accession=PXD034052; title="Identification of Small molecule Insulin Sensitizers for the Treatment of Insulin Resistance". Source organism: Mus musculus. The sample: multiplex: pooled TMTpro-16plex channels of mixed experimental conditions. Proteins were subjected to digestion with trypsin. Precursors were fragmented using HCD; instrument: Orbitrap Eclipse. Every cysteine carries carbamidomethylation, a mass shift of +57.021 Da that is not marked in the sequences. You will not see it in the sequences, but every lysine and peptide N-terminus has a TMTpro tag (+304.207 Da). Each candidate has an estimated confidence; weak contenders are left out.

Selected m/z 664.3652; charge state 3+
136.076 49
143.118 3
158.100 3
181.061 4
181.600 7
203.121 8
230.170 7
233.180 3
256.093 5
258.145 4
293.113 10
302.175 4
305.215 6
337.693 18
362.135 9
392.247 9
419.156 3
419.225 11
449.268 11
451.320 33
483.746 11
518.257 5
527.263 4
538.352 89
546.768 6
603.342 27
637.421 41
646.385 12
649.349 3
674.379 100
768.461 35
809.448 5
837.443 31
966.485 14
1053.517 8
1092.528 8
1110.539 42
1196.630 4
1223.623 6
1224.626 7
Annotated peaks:
674.379  b_5+
538.352  y_2+
136.076  imm. Y
1110.539  b_9+
637.421  y_3+
768.461  y_4+
451.320  y_1+
837.443  b_6+
603.342  b_4+
966.485  b_7+
646.385  a_5+
449.268  b_2+
293.113  int YE
392.247  b_1+
1092.528  b_9-H2O+
1053.517  b_8+
1224.626  b_10+ 13C
305.215  tag ion
1223.623  b_10+
809.448  a_6+
258.145  int SGI
Putative peptide: SGPGAYESGIMVSK, very high
Monoisotopic mass: 1990.0691 Da | Error: +2.4 ppm | Matched intensity: 82% | Backbone bonds with an ion: 12 of 13 | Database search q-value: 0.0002 | Protein match: Voltage-dependent calcium channel subunit alpha-2/delta-1 (Cacna2d1, O08532) | Organism: Mus musculus